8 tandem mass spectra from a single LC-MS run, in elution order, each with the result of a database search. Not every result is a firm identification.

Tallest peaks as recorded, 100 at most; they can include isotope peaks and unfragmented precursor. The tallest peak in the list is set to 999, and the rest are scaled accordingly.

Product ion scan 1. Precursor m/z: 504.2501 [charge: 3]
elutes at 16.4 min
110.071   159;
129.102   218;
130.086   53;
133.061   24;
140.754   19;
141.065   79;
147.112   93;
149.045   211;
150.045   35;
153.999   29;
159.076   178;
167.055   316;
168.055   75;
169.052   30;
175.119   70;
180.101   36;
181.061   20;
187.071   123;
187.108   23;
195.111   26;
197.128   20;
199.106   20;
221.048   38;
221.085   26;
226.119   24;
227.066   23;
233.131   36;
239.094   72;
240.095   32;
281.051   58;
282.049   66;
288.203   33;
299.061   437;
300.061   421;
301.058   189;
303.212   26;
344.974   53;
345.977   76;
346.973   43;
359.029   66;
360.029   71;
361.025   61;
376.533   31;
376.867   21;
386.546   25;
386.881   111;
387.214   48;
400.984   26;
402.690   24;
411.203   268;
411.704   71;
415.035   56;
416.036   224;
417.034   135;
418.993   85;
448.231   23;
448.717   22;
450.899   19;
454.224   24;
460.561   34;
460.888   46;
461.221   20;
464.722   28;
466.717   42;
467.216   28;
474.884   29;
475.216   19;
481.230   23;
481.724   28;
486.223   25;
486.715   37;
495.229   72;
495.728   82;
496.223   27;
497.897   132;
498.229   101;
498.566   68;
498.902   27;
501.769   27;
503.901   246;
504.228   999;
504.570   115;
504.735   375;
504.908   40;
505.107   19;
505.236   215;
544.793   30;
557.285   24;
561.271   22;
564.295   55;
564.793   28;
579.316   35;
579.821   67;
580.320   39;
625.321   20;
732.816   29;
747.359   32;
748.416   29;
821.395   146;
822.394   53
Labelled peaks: no ion series assigned
Peptide call: none found

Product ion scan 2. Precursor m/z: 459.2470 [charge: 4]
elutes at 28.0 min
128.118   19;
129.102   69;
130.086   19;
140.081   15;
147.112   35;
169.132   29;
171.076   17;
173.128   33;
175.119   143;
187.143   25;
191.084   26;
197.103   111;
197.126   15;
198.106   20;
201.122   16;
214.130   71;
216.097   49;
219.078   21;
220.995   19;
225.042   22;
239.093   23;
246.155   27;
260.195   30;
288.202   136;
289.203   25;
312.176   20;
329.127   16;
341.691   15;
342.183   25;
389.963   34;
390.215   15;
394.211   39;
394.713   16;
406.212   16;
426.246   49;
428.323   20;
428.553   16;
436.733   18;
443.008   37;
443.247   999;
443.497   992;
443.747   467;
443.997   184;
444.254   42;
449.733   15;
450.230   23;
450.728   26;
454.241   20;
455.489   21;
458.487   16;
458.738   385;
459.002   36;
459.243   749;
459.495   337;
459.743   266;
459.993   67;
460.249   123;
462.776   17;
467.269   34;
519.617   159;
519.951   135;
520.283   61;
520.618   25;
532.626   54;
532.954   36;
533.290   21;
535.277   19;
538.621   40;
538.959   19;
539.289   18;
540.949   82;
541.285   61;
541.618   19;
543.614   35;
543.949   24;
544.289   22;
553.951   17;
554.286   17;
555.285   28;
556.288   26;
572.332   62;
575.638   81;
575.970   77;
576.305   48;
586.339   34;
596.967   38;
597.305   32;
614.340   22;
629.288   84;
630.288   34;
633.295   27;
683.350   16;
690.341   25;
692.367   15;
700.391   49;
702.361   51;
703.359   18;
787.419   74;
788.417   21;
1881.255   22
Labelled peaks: no ion series assigned
Peptide call: no peptide assigned

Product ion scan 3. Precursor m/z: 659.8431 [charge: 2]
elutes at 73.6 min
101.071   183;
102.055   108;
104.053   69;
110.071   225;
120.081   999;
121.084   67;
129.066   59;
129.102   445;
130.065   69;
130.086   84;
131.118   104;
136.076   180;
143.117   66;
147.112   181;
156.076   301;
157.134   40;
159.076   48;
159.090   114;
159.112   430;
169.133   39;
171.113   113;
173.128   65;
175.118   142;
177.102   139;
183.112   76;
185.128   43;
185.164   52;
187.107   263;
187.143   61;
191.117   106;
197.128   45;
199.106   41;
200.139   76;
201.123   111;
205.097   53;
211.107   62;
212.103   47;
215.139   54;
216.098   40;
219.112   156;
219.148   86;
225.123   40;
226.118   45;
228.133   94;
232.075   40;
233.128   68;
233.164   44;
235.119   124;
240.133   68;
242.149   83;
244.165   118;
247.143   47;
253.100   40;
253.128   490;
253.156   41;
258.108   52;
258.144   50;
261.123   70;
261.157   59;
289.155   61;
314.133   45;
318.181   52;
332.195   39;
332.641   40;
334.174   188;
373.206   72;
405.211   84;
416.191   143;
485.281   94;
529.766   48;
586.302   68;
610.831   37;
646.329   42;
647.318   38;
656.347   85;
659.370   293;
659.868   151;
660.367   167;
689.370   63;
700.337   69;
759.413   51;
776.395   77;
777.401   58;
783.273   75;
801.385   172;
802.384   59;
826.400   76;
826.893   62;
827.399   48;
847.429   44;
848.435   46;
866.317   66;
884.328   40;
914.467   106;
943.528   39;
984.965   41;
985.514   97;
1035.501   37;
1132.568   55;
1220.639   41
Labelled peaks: no ion series assigned
Peptide call: unassigned

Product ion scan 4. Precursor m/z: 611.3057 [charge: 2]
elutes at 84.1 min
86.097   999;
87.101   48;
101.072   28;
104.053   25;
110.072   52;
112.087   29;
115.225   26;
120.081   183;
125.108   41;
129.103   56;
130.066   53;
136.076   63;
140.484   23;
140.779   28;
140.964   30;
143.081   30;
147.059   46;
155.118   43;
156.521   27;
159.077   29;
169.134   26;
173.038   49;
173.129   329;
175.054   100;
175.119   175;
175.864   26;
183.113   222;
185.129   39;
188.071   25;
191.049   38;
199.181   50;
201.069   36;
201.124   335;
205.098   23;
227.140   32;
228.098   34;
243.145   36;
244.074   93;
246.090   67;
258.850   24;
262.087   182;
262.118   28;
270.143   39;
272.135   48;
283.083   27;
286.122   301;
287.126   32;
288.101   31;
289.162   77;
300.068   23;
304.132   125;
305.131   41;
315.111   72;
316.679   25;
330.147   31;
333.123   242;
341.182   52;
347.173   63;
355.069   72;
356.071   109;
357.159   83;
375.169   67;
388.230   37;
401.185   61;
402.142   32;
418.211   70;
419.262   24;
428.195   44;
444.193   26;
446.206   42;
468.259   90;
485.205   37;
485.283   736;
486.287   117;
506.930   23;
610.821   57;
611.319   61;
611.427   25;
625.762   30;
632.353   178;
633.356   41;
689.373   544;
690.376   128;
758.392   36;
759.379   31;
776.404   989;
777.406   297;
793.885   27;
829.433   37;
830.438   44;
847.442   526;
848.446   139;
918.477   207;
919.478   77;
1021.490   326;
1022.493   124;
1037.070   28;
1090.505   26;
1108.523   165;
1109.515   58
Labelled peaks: no ion series assigned
Peptide call: not identified

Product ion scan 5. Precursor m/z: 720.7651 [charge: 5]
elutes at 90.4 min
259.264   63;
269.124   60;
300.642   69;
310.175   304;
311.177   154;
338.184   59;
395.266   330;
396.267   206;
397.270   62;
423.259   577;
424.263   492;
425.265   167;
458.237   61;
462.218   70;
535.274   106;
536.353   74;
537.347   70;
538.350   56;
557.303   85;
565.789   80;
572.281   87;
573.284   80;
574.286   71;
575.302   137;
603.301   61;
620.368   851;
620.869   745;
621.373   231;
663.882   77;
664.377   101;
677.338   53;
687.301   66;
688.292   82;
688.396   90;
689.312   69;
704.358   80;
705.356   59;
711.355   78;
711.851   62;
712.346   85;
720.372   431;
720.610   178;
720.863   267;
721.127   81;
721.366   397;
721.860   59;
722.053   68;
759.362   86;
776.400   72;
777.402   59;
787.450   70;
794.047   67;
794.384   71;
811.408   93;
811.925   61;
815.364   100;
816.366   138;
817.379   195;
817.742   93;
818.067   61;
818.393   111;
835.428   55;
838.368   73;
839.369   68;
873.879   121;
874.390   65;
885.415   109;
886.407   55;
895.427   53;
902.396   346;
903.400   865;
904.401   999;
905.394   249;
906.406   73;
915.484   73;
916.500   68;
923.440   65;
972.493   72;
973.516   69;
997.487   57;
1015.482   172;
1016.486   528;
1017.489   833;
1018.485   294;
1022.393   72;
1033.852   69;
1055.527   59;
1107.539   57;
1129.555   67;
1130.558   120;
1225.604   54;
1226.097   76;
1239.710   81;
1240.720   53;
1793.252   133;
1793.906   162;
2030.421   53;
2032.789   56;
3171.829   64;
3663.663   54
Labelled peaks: no ion series assigned
Peptide call: not identified

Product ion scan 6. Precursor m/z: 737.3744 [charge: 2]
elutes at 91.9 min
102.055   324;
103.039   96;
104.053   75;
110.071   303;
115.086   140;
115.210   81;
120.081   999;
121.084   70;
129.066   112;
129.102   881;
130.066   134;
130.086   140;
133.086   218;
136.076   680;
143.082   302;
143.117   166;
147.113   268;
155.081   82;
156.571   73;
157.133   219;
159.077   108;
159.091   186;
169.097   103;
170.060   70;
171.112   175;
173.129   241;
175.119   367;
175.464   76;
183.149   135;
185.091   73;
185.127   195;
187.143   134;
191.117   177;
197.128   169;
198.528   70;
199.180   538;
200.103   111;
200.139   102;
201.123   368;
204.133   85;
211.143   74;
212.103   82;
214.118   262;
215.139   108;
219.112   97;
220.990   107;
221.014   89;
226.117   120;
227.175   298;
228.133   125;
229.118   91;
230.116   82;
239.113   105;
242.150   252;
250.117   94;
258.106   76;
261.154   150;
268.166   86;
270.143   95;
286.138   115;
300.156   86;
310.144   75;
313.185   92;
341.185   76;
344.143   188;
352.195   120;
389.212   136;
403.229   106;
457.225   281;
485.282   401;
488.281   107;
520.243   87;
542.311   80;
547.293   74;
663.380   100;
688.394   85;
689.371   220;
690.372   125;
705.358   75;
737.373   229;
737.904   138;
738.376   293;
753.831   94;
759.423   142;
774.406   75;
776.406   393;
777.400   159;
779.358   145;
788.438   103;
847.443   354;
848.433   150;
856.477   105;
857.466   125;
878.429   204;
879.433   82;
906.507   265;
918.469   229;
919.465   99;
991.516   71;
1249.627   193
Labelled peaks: no ion series assigned
Peptide call: unknown

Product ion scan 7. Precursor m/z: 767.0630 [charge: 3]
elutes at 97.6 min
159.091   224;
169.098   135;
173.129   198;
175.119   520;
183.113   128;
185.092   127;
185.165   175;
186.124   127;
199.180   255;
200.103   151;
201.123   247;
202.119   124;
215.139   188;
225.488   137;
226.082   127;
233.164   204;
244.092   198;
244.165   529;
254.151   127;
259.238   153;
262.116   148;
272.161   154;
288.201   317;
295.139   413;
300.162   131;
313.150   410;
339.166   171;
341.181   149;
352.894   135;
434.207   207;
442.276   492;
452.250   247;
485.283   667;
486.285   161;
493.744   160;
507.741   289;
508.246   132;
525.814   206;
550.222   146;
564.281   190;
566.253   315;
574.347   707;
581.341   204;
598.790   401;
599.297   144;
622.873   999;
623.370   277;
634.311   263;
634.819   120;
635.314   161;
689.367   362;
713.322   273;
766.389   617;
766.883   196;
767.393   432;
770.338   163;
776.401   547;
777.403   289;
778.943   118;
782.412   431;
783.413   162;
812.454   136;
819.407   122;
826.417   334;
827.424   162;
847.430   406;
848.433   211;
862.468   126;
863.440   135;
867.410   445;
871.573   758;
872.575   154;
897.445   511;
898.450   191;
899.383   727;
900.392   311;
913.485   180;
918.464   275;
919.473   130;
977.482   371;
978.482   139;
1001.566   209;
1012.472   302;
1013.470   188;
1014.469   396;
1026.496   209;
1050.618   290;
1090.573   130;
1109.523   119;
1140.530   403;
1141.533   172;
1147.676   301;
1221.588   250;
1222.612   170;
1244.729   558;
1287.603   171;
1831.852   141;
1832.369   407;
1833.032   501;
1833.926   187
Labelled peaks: no ion series assigned
Peptide call: unknown

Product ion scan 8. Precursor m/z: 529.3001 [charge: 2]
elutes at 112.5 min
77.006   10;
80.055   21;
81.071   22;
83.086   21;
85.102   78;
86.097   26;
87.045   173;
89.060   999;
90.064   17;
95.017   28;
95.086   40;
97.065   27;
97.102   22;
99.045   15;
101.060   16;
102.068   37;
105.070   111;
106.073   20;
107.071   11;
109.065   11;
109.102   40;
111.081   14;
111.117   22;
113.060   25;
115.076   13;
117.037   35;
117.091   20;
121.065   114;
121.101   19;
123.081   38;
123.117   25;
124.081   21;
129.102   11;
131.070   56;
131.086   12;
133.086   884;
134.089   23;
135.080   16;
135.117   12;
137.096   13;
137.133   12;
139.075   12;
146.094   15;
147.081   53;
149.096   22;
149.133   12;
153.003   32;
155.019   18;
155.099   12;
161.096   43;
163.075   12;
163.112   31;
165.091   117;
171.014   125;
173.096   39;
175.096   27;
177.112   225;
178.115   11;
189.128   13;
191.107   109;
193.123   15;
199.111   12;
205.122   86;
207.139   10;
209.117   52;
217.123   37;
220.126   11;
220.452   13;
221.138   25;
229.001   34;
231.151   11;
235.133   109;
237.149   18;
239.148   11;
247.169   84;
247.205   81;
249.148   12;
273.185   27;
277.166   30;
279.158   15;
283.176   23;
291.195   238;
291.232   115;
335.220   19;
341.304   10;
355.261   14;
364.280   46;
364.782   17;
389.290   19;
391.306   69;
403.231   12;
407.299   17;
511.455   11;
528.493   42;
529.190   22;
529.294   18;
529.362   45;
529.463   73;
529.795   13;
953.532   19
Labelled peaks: no ion series assigned
Peptide call: unassigned

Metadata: This one is from Homo sapiens. Digestion enzyme: trypsin. Tandem mass spectra were obtained on Q Exactive HF-X by means of HCD fragmentation.